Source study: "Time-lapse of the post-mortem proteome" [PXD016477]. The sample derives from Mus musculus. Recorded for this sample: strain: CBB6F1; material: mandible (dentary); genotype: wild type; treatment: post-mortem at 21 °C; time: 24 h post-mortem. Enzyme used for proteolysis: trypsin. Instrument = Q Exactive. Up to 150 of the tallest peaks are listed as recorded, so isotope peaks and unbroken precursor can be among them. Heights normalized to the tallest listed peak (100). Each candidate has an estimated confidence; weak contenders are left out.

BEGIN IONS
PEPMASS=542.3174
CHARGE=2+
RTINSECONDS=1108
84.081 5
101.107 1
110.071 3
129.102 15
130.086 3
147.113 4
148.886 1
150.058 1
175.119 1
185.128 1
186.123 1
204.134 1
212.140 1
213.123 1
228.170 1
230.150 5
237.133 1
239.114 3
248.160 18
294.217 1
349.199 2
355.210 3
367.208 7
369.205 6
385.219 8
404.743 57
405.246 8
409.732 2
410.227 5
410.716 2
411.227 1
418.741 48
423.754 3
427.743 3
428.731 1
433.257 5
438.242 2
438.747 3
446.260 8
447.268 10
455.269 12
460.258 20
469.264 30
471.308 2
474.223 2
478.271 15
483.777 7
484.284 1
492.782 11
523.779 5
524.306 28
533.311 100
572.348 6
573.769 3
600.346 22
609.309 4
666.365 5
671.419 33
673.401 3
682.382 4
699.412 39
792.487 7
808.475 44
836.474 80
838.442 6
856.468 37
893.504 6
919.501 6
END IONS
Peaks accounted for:
- y1 +K, 147.113
- y2 +T, 248.160
- y3 +H, 385.219
- y7, 856.468
- y7++, 428.731
- y8++ +K, 492.782
- b2 +VK, 228.170
- b4 +SR, 471.308
- b5 +E, 600.346
- b6 +V, 699.412
- b7 +H, 836.474
- b7++, 418.741
- b8++ +T, 469.264
- y1-H2O, 129.102
- y1-NH3, 130.086
- y2-H2O, 230.150
- y3-H2O, 367.208
- y8-H2O++, 483.777
- b6-NH3, 682.382
- b7-H2O++, 409.732
- b7-NH3++, 410.227
- b8-H2O++, 460.258
- a5, 572.348
- a6, 671.419
- a7, 808.475
- parent-H2O++, 533.311
- int(VH), 237.133
- int(HT), 239.114
- K-NH3 immonium, 84.081
- K immonium, 101.107
- H immonium, 110.071
- y8-H2O++ 13C, 484.284
Top hit: VKSREVHTK [99%]
Formula: C46H82N16O14
Calculated mass: 1082.6196 Da
Error: +0.6 ppm
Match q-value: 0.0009
Order not shown by the fragments: S3-R4